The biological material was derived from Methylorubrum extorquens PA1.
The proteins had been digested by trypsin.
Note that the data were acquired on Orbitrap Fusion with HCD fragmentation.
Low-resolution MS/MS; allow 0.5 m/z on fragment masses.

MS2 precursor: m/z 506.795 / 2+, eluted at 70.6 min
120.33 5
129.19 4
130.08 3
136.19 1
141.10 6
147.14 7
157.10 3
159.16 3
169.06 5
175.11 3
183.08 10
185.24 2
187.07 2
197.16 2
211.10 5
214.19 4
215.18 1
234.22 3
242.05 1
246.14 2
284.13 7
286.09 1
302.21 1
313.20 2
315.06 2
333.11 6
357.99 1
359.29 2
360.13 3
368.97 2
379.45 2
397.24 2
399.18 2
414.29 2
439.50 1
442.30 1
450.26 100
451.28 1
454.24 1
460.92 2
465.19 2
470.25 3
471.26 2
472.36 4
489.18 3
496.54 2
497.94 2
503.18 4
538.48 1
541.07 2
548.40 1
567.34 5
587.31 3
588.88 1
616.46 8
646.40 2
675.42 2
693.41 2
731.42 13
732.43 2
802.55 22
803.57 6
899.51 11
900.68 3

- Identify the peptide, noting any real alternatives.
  {"LPADLGLWK": 0.99}

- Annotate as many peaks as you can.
  129.19  y1-H2O
147.14  y1
159.16  imm(W)
183.08  a2
211.10  b2
333.11  y2
397.24  b4
450.26  y8^2
503.18  y4
567.34  b6
616.46  y5
731.42  y6
732.43  y6 13C
802.55  y7
803.57  y7 13C
899.51  y8
900.68  y8 13C